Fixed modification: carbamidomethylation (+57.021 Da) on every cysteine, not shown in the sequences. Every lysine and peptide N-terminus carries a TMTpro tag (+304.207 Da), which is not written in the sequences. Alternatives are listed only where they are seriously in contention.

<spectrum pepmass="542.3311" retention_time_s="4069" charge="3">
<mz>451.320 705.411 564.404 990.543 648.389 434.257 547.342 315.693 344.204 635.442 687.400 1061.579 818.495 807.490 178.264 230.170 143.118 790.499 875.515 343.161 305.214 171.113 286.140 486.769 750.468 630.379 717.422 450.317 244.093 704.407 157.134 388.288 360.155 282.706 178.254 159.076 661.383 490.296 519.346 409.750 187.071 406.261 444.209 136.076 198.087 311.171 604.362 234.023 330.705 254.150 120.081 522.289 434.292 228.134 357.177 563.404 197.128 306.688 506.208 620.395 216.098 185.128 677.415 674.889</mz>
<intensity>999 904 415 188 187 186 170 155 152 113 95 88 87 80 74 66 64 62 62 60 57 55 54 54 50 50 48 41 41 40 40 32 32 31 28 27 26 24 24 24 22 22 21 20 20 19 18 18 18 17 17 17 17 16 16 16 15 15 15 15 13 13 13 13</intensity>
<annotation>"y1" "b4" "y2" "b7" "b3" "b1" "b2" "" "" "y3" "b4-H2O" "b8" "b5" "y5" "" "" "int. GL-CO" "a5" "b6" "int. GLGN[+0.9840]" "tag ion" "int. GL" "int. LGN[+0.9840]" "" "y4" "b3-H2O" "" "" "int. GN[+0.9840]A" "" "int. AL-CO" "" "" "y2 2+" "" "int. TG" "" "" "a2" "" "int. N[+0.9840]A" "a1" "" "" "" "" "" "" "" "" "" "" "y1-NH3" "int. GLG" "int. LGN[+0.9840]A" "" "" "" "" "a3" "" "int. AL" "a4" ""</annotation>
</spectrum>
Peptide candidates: {"ELTGLGN[+0.9840]ALK": 0.99}
Mods: deamidation on N7; Chemical formula: C60[13C]14H127N13[15N]4O22; Theoretical neutral mass: 1623.9693 Da; Error: +1.4 ppm; Explained intensity: 80%; Cleavages seen: 9 of 9; Organism: Mus musculus; Observed mass: 1623.971 Da; Residues the ladder does not order: none

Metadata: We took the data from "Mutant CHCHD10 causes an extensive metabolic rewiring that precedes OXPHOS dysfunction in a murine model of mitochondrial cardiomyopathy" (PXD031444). Species sampled: Mus musculus. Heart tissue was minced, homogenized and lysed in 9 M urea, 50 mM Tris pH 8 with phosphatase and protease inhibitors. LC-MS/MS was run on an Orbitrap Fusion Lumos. Sample details: material: heart. Proteolysis: trypsin. Fragment spectra were generated by HCD and measured on Orbitrap Fusion Lumos.